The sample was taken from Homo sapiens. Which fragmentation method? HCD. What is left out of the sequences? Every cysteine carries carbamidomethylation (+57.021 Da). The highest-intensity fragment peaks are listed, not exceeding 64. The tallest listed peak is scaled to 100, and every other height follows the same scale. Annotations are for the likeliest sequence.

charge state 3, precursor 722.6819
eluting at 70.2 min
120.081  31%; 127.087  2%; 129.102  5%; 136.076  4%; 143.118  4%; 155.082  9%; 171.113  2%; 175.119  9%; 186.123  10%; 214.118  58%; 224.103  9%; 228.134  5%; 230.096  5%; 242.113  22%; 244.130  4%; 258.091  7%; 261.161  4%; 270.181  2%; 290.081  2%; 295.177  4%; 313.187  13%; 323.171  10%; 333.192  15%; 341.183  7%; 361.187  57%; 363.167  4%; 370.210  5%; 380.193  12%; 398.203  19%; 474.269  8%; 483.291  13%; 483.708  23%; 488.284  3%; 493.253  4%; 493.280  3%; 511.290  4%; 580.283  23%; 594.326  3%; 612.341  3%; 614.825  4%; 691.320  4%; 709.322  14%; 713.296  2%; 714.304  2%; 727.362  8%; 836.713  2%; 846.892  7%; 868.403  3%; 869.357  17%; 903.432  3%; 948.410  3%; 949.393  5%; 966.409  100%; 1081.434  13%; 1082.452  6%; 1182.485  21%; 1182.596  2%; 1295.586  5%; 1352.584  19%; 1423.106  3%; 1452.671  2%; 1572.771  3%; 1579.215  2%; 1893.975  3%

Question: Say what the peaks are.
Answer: imm F 120.081, int(PG-CO) 127.087, int(GI-CO) 143.118, int(PG) 155.082, int(GI) 171.113, y1 175.119, a2 186.123, b2 214.118, int(PGS-H2O) 224.103, int(PC-CO) 230.096, int(PGS) 242.113, int(GSV) 244.130, int(PC) 258.091, int(LF) 261.161, int(VGI) 270.181, int(CE) 290.081, a3 333.192, int(PGSV) 341.183, b3 361.187, int(PGSVG) 398.203, b4 474.269, y8++ 483.708, y4 493.253, int(PGSVGI) 511.290, y5 580.283, y6-H2O 691.320, y6 709.322, y16++ 846.892, y7 869.357, y17++ 903.432, y8-NH3 949.393, y8 966.409, y9 1081.434, y10 1182.485, y12 1352.584

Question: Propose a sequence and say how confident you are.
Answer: [+43.0058]-GLFLPGSVGITDPCESGNFR, 99%

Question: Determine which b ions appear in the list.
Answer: b2, b3 and b4.